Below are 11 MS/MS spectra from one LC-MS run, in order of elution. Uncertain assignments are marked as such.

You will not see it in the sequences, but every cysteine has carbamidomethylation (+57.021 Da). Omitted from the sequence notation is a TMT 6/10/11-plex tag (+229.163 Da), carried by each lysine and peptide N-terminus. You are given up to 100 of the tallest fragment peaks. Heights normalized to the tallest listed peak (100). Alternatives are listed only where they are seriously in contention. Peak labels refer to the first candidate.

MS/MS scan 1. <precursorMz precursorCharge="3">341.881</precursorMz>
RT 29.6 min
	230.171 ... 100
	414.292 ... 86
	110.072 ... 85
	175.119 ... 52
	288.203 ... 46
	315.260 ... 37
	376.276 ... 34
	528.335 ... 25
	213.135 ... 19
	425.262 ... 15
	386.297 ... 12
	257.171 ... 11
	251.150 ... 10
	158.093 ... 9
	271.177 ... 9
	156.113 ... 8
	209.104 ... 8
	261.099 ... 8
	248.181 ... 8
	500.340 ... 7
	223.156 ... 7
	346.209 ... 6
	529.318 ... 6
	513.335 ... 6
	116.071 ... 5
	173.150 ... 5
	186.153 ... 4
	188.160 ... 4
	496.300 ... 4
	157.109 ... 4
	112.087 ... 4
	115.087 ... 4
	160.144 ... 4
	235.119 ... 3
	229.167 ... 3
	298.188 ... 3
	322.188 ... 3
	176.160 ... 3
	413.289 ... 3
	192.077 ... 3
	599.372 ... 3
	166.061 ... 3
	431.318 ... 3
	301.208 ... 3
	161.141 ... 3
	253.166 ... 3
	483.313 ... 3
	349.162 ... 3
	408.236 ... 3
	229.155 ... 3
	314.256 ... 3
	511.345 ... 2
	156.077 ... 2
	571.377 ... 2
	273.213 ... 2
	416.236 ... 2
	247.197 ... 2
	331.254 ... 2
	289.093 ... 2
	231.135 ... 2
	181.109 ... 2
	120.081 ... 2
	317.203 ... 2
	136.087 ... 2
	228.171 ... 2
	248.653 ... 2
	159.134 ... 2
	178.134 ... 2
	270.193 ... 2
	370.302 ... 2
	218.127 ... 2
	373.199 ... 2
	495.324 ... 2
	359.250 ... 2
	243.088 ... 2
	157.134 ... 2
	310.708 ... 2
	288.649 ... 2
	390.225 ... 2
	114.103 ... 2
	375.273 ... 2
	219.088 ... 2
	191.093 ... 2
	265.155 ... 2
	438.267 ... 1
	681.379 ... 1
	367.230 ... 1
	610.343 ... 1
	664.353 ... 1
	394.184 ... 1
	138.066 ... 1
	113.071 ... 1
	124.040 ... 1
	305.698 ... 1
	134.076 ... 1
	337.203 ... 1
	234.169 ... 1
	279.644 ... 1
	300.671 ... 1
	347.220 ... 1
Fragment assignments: 175.119 -> y1 | 288.203 -> y2 | 425.262 -> y3 | 213.135 -> y3^2+ | 496.300 -> y4 | 248.653 -> y4^2+ | 610.343 -> y5 | 681.379 -> y6 | 414.292 -> b2 | 528.335 -> b3 | 599.372 -> b4 | 157.109 -> y1-H2O | 158.093 -> y1-NH3 | 270.193 -> y2-H2O | 271.177 -> y2-NH3 | 408.236 -> y3-NH3 | 664.353 -> y6-NH3 | 315.260 -> a1 | 386.297 -> a2 | 500.340 -> a3 | 571.377 -> a4 | 181.109 -> int(AH-CO) | 209.104 -> int(AH) | 223.156 -> int(HL-CO) | 251.150 -> int(HL) | 322.188 -> int(AHL) | 394.184 -> int(ANAH) | 110.072 -> Imm-H | 112.087 -> Imm-R-NH3 | 230.171 -> intact tag
Ranked matches:
* IANAHLR (confidence 0.90)
Chemical formula: C42[13C]4H79N14[15N]O11
Calculated monoisotopic mass: 1022.6188 Da
Cleavages seen: 6 of 6
Observed mass: 1022.621 Da

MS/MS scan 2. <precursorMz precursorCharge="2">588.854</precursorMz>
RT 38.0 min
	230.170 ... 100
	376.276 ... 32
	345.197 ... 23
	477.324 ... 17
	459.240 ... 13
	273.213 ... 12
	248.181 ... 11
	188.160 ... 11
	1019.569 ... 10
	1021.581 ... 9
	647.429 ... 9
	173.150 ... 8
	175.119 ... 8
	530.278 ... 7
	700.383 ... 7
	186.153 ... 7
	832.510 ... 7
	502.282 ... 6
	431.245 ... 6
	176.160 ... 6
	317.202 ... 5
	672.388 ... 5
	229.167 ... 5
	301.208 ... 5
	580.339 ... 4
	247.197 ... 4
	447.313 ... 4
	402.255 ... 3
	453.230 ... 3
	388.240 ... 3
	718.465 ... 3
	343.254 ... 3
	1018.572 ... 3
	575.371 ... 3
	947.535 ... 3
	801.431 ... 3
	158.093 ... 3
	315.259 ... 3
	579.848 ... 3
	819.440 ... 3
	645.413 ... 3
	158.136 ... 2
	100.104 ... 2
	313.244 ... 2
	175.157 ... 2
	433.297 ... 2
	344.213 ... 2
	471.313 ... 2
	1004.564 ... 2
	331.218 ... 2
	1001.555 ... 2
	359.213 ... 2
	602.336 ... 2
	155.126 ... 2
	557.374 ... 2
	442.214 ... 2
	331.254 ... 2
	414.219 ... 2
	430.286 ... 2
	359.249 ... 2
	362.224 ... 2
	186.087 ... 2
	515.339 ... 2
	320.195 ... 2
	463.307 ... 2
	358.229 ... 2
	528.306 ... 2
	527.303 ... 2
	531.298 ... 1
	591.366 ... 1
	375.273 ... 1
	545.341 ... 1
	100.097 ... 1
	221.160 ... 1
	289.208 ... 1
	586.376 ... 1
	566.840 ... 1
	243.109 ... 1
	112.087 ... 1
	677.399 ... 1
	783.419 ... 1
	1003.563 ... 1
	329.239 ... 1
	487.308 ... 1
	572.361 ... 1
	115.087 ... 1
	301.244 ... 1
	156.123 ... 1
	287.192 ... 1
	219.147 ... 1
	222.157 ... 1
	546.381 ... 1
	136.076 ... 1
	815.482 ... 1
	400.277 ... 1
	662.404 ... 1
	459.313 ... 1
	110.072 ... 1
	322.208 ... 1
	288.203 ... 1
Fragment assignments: 376.276 -> y1 | 477.324 -> y2 | 647.429 -> y4 | 718.465 -> y5 | 832.510 -> y6 | 345.197 -> b1 | 459.240 -> b2 | 530.278 -> b3 | 700.383 -> b5 | 801.431 -> b6 | 359.249 -> y1-NH3 | 459.313 -> y2-H2O | 815.482 -> y6-NH3 | 442.214 -> b2-NH3 | 783.419 -> b6-H2O | 317.202 -> a1 | 431.245 -> a2 | 502.282 -> a3 | 672.388 -> a5 | 579.848 -> precursor-H2O^2+ | 580.339 -> precursor-NH3^2+ | 243.109 -> int(NAG) | 230.170 -> intact tag
Ranked matches:
* DNAGLTK (confidence 0.50)
Observed mass: 1175.693 Da

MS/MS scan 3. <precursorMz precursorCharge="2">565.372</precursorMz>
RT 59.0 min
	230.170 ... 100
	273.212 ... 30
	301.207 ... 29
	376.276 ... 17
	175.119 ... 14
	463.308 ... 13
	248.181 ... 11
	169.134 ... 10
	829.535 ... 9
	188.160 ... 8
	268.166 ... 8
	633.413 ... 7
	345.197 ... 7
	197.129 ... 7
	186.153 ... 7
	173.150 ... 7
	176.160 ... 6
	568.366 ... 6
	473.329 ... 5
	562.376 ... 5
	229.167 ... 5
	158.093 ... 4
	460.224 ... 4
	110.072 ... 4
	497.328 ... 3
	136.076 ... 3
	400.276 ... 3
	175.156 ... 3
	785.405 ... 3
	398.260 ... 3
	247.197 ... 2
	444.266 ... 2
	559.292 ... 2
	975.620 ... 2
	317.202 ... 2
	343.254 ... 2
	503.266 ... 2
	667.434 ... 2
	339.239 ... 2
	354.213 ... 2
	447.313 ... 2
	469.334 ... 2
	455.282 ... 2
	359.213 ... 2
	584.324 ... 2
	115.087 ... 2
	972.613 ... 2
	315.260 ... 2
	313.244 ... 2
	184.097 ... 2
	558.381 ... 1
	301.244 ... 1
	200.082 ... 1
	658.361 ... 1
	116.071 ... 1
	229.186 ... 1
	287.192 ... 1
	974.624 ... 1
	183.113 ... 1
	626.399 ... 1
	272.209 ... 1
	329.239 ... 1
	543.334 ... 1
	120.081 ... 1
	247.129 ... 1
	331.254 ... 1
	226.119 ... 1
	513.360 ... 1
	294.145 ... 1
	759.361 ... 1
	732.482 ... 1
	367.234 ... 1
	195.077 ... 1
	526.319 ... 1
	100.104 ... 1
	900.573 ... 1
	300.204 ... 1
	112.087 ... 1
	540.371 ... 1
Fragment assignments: 376.276 -> y1 | 463.308 -> y2 | 562.376 -> y3 | 633.413 -> y4 | 732.482 -> y5 | 829.535 -> y6 | 301.207 -> b1 | 398.260 -> b2 | 497.328 -> b3 | 568.366 -> b4 | 667.434 -> b5 | 273.212 -> a1 | 469.334 -> a3 | 540.371 -> a4 | 268.166 -> int(PVA) | 367.234 -> int(PVAV) | 230.170 -> intact tag
Ranked matches:
* APVAVSK (confidence 0.80)
Observed mass: 1128.729 Da

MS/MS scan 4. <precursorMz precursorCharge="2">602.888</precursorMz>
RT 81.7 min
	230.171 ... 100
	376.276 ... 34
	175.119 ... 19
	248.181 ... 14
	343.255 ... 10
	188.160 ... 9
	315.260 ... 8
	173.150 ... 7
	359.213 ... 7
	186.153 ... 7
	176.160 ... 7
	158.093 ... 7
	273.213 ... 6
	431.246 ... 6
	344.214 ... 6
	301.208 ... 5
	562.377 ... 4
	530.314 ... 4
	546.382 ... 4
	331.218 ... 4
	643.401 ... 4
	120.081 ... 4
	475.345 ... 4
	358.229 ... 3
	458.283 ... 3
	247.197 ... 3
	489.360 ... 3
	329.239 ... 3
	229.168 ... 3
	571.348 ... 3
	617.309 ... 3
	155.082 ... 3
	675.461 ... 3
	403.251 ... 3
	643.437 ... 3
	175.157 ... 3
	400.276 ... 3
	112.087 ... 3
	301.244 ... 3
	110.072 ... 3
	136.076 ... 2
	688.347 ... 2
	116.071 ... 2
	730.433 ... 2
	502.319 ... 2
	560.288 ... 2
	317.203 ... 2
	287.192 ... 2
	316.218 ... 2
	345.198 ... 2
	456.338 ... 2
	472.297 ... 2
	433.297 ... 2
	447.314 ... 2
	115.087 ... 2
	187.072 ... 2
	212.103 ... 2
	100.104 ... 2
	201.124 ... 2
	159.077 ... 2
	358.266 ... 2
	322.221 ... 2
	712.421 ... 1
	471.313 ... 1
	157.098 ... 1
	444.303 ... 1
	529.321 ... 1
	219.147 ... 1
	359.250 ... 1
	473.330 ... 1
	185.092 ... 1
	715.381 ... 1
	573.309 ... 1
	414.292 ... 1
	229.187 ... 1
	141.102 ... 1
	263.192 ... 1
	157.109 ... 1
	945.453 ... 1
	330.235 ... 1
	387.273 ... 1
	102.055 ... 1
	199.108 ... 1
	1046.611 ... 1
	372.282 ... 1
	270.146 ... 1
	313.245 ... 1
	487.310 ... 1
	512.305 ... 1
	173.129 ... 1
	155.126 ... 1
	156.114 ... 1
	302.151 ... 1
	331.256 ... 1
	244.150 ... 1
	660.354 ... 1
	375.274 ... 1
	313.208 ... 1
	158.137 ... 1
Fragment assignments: 376.276 -> y1 | 475.345 -> y2 | 562.377 -> y3 | 675.461 -> y4 | 344.214 -> b1 | 431.246 -> b2 | 530.314 -> b3 | 643.401 -> b4 | 730.433 -> b5 | 358.266 -> y1-H2O | 359.250 -> y1-NH3 | 512.305 -> b3-H2O | 712.421 -> b5-H2O | 316.218 -> a1 | 403.251 -> a2 | 502.319 -> a3 | 230.171 -> intact tag
Ranked matches:
* NSVLSVK (confidence 0.75)
Observed mass: 1203.761 Da

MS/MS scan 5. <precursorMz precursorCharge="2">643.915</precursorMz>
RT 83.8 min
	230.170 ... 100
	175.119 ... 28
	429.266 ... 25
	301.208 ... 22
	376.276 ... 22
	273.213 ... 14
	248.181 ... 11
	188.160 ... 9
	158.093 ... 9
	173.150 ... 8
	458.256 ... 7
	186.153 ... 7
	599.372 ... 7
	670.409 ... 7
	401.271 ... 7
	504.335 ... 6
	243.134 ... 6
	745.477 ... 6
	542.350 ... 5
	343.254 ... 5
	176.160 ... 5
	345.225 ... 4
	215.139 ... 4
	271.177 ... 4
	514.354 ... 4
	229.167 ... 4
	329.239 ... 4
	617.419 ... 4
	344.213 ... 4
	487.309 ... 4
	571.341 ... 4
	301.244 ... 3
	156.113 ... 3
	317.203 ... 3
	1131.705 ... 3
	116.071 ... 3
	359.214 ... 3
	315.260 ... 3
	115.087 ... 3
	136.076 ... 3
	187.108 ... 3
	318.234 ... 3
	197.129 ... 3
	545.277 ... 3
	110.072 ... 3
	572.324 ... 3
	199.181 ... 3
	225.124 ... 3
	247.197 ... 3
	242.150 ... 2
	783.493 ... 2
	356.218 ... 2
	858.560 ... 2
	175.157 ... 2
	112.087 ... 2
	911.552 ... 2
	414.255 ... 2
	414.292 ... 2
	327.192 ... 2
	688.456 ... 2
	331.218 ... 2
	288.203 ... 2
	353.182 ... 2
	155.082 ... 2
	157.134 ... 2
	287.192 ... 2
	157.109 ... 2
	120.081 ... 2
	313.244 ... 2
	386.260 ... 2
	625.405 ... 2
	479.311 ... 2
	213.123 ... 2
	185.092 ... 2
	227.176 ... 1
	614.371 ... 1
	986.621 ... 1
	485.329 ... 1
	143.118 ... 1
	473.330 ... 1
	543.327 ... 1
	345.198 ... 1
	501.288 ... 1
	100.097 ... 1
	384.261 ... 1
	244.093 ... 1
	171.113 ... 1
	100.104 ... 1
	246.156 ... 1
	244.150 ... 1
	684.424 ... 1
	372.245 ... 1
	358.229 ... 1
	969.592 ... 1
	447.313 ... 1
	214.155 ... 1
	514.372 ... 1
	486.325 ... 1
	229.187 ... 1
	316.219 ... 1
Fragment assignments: 376.276 -> y1 | 504.335 -> y2 | 617.419 -> y3 | 688.456 -> y4 | 745.477 -> y5 | 858.560 -> y6 | 986.621 -> y7 | 301.208 -> b1 | 429.266 -> b2 | 542.350 -> b3 | 599.372 -> b4 | 670.409 -> b5 | 783.493 -> b6 | 911.552 -> b7 | 486.325 -> y2-H2O | 487.309 -> y2-NH3 | 969.592 -> y7-NH3 | 273.213 -> a1 | 401.271 -> a2 | 514.354 -> a3 | 242.150 -> int(IGA) | 230.170 -> intact tag
Ranked matches:
* AQIGALQK (confidence 0.98)
Chemical formula: C52[13C]8H105N13[15N]2O15
Calculated monoisotopic mass: 1285.8124 Da
Cleavages seen: 7 of 7
Protein: Uncharacterized protein (EMIHUDRAFT_460002, R1BEE6)
Protein positions: 193-200
Observed mass: 1285.815 Da

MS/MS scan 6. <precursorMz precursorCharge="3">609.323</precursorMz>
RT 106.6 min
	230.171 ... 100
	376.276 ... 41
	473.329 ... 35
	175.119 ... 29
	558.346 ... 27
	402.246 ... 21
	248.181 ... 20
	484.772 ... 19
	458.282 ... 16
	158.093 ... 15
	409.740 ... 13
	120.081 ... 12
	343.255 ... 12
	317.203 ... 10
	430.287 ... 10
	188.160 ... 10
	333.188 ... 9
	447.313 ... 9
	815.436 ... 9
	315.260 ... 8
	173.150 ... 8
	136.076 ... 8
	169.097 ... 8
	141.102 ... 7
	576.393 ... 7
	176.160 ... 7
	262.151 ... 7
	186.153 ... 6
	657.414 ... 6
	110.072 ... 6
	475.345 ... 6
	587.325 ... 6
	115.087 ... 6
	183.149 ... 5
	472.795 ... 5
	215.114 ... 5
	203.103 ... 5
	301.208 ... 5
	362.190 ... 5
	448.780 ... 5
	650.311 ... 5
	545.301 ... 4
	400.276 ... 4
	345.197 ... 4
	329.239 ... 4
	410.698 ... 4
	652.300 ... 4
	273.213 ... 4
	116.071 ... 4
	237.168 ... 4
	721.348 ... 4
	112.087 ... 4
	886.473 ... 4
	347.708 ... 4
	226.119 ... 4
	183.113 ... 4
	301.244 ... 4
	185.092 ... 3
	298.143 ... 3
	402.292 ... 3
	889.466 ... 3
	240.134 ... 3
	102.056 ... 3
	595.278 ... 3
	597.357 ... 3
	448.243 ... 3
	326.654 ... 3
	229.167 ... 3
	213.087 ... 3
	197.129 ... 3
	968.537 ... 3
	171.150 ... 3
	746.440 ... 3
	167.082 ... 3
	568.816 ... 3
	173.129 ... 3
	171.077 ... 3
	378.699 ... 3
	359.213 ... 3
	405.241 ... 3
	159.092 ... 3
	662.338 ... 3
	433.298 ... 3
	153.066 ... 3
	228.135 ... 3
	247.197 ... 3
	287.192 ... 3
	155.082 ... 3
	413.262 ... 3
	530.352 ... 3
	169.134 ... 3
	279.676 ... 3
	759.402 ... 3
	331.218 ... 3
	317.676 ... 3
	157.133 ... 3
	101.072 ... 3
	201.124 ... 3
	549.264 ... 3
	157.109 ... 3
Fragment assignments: 175.119 -> y1 | 262.151 -> y2 | 333.188 -> y3 | 549.264 -> y5 | 650.311 -> y6 | 721.348 -> y7 | 317.203 -> b1 | 430.287 -> b2 | 558.346 -> b3 | 657.414 -> b4 | 157.109 -> y1-H2O | 158.093 -> y1-NH3 | 402.292 -> a2 | 530.352 -> a3 | 101.072 -> Imm-Q | 112.087 -> Imm-R-NH3 | 230.171 -> intact tag
Ranked matches:
* SLQVSTM[Oxidation]LATTDASR (confidence 0.95)
Chemical formula: C72[13C]4H133N20[15N]O28S
Calculated monoisotopic mass: 1824.9454 Da
Cleavages seen: 10 of 14
Observed mass: 1824.947 Da

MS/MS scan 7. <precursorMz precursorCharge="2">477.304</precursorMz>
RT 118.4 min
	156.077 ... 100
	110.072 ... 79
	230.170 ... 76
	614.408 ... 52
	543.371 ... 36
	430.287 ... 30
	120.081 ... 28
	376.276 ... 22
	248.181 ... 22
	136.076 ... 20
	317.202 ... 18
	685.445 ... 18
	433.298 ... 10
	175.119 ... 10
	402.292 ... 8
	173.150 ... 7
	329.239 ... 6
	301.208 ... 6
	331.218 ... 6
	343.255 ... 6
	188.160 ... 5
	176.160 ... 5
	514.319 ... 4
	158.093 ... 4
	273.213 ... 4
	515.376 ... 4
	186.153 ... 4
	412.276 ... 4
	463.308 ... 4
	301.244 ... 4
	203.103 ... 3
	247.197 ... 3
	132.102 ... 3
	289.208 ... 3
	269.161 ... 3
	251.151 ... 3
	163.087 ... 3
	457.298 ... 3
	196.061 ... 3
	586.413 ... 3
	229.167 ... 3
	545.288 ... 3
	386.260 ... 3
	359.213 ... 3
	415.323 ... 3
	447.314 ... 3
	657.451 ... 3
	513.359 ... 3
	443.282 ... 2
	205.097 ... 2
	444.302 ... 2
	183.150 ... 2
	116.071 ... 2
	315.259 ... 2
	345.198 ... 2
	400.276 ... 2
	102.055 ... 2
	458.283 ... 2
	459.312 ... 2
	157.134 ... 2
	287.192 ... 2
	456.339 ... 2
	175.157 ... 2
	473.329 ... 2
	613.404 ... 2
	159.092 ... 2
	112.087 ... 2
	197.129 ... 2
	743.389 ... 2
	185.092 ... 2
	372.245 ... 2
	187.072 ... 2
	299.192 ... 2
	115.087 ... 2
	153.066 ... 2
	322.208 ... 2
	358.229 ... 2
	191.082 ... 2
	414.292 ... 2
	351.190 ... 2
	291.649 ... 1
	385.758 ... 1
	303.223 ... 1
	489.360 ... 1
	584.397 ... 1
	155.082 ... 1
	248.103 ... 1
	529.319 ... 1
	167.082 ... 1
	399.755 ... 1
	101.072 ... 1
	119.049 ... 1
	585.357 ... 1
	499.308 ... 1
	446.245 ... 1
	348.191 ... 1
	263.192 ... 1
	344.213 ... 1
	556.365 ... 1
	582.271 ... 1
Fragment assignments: 156.077 -> y1 | 269.161 -> y2 | 317.202 -> b1 | 430.287 -> b2 | 543.371 -> b3 | 614.408 -> b4 | 685.445 -> b5 | 251.151 -> y2-H2O | 412.276 -> b2-H2O | 289.208 -> a1 | 402.292 -> a2 | 515.376 -> a3 | 586.413 -> a4 | 657.451 -> a5 | 110.072 -> Imm-H | 230.170 -> intact tag
Ranked matches:
* SLLAAIH (confidence 0.30)
* SLIAALH (confidence 0.30)
The I/L forms fit the peaks equally well.
Observed mass: 952.593 Da

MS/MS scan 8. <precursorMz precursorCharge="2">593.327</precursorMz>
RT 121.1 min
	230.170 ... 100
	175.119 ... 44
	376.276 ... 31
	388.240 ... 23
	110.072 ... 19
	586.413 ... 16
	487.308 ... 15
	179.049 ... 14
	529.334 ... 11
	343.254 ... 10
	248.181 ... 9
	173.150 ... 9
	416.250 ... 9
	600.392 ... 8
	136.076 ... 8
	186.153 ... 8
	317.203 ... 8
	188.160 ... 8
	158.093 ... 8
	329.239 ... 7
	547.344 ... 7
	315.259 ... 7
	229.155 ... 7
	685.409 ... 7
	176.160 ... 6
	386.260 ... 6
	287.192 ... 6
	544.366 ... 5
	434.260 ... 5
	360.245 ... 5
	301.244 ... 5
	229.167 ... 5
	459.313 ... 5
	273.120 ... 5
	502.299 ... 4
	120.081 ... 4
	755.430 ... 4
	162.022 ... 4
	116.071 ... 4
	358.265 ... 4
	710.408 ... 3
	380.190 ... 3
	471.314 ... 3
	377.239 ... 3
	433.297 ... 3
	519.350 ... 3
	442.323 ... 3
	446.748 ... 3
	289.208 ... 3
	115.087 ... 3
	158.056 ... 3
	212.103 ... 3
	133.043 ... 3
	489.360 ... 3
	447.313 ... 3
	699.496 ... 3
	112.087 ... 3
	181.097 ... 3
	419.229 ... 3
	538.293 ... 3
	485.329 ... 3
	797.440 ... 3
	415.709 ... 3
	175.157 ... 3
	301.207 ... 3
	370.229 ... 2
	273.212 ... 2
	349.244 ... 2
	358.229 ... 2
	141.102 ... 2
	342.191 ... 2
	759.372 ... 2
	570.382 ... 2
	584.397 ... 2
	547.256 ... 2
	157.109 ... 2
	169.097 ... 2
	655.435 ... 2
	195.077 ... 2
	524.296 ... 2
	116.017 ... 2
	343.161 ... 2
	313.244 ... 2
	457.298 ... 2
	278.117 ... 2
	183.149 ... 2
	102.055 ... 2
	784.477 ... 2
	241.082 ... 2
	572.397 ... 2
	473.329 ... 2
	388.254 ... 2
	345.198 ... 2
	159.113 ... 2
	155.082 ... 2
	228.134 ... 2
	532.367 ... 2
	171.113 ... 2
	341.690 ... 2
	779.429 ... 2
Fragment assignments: 175.119 -> y1 | 377.239 -> b1 | 434.260 -> b2 | 547.344 -> b3 | 710.408 -> b4 | 797.440 -> b5 | 157.109 -> y1-H2O | 158.093 -> y1-NH3 | 273.120 -> y2-NH3 | 416.250 -> b2-H2O | 529.334 -> b3-H2O | 779.429 -> b5-H2O | 349.244 -> a1 | 519.350 -> a3 | 112.087 -> Imm-R-NH3 | 120.081 -> Imm-F | 136.076 -> Imm-Y | 230.170 -> intact tag
Ranked matches:
* FGLYSVDR (confidence 0.80)
Observed mass: 1184.639 Da
Likely also present: SAVLPLK/2 at m/z 593.40, with 376.276 -> y1 | 388.240 -> b2 | 487.308 -> b3 | 489.360 -> y2 | 586.413 -> y3 | 600.392 -> b4 | 699.496 -> y4

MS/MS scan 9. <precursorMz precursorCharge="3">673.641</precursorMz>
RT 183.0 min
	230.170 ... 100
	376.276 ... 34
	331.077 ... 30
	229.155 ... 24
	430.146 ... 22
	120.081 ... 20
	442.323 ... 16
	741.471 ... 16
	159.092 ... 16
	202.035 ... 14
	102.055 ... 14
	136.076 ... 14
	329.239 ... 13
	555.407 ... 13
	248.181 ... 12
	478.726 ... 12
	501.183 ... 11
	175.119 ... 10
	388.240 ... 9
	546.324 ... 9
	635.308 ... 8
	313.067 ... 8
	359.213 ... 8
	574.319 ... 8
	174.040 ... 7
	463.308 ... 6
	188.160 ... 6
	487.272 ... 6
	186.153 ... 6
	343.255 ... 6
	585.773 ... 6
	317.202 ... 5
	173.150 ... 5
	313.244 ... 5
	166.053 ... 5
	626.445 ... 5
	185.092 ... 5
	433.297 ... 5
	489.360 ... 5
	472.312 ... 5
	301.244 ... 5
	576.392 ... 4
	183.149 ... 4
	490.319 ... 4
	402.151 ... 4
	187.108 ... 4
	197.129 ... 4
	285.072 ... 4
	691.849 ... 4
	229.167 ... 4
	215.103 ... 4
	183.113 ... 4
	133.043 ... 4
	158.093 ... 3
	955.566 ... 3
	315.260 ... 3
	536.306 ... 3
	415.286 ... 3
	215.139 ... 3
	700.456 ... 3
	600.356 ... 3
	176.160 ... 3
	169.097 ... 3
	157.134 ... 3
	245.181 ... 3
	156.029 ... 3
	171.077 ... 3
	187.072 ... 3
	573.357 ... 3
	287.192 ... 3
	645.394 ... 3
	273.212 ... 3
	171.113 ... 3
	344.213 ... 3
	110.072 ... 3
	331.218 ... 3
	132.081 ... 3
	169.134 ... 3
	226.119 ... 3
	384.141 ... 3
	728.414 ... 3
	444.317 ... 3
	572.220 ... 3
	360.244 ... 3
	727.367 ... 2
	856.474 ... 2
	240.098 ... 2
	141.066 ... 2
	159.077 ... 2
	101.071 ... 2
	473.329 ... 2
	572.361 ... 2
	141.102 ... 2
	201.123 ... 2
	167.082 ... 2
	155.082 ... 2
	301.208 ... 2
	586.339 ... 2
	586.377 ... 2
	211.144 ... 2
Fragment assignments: no assignments
Ranked matches: unassigned
Observed mass: 2017.901 Da

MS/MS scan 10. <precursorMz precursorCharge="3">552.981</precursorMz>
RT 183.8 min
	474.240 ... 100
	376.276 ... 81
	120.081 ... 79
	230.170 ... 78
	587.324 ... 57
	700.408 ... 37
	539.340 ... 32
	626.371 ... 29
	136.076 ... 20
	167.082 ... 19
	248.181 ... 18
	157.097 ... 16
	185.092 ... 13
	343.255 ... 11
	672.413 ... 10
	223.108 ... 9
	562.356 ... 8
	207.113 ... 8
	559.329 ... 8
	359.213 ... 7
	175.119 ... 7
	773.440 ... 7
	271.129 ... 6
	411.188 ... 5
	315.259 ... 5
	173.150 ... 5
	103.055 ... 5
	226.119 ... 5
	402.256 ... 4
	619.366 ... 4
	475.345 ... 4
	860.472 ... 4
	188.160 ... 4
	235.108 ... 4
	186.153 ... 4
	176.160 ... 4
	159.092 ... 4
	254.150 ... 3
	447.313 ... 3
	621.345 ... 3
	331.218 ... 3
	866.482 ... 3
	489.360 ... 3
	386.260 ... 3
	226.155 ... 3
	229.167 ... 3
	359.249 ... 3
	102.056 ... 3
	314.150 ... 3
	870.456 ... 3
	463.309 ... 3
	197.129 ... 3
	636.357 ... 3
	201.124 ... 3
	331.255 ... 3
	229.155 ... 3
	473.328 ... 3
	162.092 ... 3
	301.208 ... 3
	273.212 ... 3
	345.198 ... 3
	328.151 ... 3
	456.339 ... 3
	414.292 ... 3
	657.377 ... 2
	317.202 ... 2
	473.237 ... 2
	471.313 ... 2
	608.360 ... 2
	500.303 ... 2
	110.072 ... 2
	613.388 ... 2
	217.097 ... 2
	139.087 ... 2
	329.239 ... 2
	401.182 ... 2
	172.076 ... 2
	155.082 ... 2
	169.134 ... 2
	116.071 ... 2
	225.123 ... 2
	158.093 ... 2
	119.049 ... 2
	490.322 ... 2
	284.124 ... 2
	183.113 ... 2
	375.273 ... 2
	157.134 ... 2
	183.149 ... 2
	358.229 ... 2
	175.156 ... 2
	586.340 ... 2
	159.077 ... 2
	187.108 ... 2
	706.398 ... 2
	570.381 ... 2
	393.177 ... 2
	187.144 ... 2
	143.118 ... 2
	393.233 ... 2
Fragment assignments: 376.276 -> y1 | 539.340 -> y2 | 626.371 -> y3 | 773.440 -> y4 | 860.472 -> y5 | 359.213 -> b1 | 474.240 -> b2 | 587.324 -> b3 | 700.408 -> b4 | 359.249 -> y1-NH3 | 608.360 -> y3-H2O | 866.482 -> b6-H2O | 331.218 -> a1 | 559.329 -> a3 | 672.413 -> a4 | 157.097 -> int(PS-CO) | 167.082 -> int(PS-H2O) | 185.092 -> int(PS) | 207.113 -> int(SF-CO) | 217.097 -> int(SF-H2O) | 235.108 -> int(SF) | 102.056 -> Imm-E | 120.081 -> Imm-F | 136.076 -> Imm-Y | 230.170 -> intact tag
Ranked matches:
* EDLLPSFSYK (confidence 0.99)
Chemical formula: C72[13C]8H123N13[15N]2O22
Calculated monoisotopic mass: 1655.9176 Da
Cleavages seen: 9 of 9
Observed mass: 1655.921 Da

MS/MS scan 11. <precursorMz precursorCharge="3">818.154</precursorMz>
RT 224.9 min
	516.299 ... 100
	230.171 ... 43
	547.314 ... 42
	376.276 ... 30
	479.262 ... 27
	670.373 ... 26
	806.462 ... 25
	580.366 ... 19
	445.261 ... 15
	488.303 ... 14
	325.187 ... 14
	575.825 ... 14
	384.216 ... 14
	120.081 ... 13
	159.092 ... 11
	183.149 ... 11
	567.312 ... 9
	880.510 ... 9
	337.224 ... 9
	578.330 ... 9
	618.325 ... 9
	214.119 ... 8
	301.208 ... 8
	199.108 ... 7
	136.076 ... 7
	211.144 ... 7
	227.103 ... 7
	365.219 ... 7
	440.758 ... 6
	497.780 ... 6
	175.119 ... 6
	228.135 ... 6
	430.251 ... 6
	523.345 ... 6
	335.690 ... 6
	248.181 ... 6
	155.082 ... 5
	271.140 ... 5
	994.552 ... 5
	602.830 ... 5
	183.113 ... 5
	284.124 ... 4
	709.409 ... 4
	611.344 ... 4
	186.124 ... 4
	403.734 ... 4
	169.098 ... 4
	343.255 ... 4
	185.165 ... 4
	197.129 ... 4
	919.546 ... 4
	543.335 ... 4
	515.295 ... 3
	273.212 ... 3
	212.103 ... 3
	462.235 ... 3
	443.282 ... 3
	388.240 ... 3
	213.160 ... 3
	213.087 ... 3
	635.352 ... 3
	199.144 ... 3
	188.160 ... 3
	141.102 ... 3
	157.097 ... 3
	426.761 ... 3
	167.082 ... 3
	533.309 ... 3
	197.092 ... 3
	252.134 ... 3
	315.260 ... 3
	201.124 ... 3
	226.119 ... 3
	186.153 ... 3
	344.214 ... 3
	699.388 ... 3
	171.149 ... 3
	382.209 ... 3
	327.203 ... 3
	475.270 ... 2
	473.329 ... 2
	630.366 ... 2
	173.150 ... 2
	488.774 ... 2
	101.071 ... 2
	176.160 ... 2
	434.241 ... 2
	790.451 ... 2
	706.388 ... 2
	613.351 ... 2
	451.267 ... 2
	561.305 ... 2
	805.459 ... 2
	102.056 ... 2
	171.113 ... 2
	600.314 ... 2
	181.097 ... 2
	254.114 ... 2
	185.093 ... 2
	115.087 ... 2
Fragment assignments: no assignments
Ranked matches: no confident match
Observed mass: 2451.440 Da

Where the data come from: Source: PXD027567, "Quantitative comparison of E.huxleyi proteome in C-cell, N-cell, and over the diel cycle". Species sampled: Emiliania huxleyi. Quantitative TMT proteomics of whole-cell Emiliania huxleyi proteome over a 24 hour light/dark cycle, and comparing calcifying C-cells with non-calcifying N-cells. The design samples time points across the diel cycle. Cleavage enzyme: trypsin. Instrument = Q Exactive HF; fragmentation = HCD.